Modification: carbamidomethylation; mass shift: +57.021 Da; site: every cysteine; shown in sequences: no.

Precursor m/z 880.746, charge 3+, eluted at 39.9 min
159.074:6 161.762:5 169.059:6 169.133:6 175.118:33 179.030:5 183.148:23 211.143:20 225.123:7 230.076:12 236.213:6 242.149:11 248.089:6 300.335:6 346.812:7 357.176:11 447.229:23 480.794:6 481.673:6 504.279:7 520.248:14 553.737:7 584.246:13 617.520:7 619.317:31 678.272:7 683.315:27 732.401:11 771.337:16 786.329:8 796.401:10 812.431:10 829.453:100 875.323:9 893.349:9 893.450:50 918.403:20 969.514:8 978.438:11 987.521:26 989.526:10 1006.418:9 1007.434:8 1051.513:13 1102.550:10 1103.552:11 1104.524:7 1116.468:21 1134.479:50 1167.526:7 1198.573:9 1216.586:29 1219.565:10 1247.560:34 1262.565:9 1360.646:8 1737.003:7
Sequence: LQDYNHFSEIINDGTPIVM[+15.9949]FDR
Est. probability: 0.99
Alternatives: none in contention
PTMs: oxidation on M19; Share of listed intensity explained: 78%; Bond coverage: 13 of 21; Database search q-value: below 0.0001; Protein: Transcriptional regulator, LacI family (Fjoh_1615, A5FJH4); Protein's organism: Flavobacterium johnsoniae; Order not shown by the fragments: L1-Q2, Y4-H6, S8-E9, N12-D13, G14-T15, M19-D21
Peak assignments:
| m/z | ion |
|---|---|
| 159.074 | int. GT |
| 175.118 | y1 |
| 183.148 | int. PI-CO |
| 211.143 | int. PI |
| 225.123 | b2-NH3 |
| 230.076 | int. ND |
| 242.149 | b2 |
| 357.176 | b3 |
| 447.229 | y7++ |
| 520.248 | y4-CH4SO |
| 584.246 | y4 |
| 619.317 | y5-CH4SO |
| 683.315 | y5 |
| 732.401 | y6-CH4SO |
| 771.337 | b6 |
| 796.401 | y6 |
| 829.453 | y7-CH4SO |
| 893.450 | y7 |
| 918.403 | b7 |
| 987.521 | y9-CH4SO |
| 1051.513 | y9 |
| 1102.550 | y10-CH4SO |
| 1103.552 | y10-CH4SO isotope |
| 1116.468 | b9-H2O |
| 1134.479 | b9 |
| 1167.526 | b20-NH3++ |
| 1216.586 | y11-CH4SO |
| 1219.565 | a10 |
| 1247.560 | b10 |
| 1262.565 | y11-H2O |
| 1360.646 | b11 |

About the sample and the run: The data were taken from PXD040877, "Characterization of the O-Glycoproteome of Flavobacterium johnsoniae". Organism(s): Flavobacterium johnsoniae UW101. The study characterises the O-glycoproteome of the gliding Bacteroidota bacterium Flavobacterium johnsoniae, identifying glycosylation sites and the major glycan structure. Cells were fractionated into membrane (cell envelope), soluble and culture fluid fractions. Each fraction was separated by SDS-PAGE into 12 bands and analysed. Sample conditions: strain: UW101; material: soluble fraction; extract: SDS-PAGE gel bands, trypsin digest. The digesting enzyme was trypsin. Instrument used: Orbitrap Fusion Lumos.